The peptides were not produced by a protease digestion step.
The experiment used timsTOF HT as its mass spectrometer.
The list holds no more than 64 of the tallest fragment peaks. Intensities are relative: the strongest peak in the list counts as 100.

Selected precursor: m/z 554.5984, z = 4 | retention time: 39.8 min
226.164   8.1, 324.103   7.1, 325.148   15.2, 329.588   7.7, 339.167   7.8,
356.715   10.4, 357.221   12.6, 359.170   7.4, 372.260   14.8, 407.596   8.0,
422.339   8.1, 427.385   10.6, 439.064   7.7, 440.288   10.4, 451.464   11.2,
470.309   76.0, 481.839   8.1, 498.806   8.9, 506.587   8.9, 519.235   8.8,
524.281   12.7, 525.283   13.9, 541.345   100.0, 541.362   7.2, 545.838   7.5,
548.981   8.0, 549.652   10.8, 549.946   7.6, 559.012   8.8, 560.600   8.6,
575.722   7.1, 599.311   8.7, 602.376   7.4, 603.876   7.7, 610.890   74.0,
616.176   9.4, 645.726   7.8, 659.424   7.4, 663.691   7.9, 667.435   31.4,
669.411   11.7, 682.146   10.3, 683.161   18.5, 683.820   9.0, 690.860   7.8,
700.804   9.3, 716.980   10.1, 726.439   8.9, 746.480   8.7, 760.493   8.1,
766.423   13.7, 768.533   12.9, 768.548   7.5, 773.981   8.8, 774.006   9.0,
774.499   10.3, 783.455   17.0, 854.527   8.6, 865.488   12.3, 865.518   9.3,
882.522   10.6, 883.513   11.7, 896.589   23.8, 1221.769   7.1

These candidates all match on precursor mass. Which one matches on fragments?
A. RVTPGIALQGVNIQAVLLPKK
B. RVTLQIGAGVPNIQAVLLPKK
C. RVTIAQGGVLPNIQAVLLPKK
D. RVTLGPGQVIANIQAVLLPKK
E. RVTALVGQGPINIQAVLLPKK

It is C, RVTIAQGGVLPNIQAVLLPKK. A count of matched b and y ions gives 4 for A, 7 for B, 16 for C, 5 for D and 8 for E.

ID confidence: near certain, 99%
Peak labels:
ion	m/z
b3	357.221
y3	372.260
y11+++	407.596
y8-NH3++	440.288
b4	470.309
PNIQA internal	524.281
b5	541.345
y16+++	559.012
y11-NH3++	602.376
y11++	610.890
y12++	667.435
b6	669.411
y13++	716.980
b7	726.439
b8-NH3	766.423
y7	768.533
y15++	773.981
b8	783.455
b9-NH3	865.488
b9	882.522
y8	896.589